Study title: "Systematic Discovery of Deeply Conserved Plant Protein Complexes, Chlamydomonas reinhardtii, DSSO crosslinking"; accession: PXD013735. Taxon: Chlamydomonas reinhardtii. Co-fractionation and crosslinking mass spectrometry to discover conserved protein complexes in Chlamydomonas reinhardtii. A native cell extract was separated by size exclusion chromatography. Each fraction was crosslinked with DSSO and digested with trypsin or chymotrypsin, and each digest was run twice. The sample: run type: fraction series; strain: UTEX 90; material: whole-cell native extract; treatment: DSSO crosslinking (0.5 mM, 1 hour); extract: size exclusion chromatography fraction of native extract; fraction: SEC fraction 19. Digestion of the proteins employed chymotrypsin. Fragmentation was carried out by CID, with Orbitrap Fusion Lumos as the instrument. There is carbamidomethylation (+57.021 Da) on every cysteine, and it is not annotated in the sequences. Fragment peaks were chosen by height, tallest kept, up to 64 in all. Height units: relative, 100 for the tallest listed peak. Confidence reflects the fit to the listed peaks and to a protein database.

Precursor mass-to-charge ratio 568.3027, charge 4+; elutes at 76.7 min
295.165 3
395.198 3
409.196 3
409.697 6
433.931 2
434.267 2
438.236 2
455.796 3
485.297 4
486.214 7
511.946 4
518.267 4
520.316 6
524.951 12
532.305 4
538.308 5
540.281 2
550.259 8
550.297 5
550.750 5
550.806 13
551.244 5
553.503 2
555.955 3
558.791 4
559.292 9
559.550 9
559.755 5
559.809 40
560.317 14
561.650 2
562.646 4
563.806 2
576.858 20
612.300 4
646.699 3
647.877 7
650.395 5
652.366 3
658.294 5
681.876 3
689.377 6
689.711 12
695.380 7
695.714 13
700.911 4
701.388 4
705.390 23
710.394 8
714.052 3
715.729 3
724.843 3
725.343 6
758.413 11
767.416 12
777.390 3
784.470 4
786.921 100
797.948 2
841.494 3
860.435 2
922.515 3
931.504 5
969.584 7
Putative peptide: DAERWPDTFLEPVVRQKAL (0.90)
Mods: none
Molecular formula: C103H160N28O30
Monoisotopic mass: 2269.1855 Da
Share of listed intensity explained: 18%
Bonds covered: 8 of 18
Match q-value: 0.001
From protein: Sulfatase N-terminal domain-containing protein (CHLRE_02g085850v5, A0A2K3E0V8)
Taxon: Chlamydomonas reinhardtii
Precursor neutral mass: 2269.182 Da
Residues whose order the peaks leave open: D1-A2, R4-W5, P6-D7, P12-L19
Annotated peaks: 433.931 is y11³⁺ | 434.267 is y11³⁺ 13C | 455.796 is y8²⁺ | 486.214 is b8²⁺ | 520.316 is y9²⁺ | 538.308 is y14³⁺ | 563.806 is prec-H2O⁴⁺ | 576.858 is y10²⁺ | 650.395 is y11²⁺ | 652.366 is y16³⁺ | 658.294 is b5 | 695.380 is y17³⁺ | 695.714 is y17³⁺ 13C | 700.911 is y12²⁺ | 797.948 is y14-H2O²⁺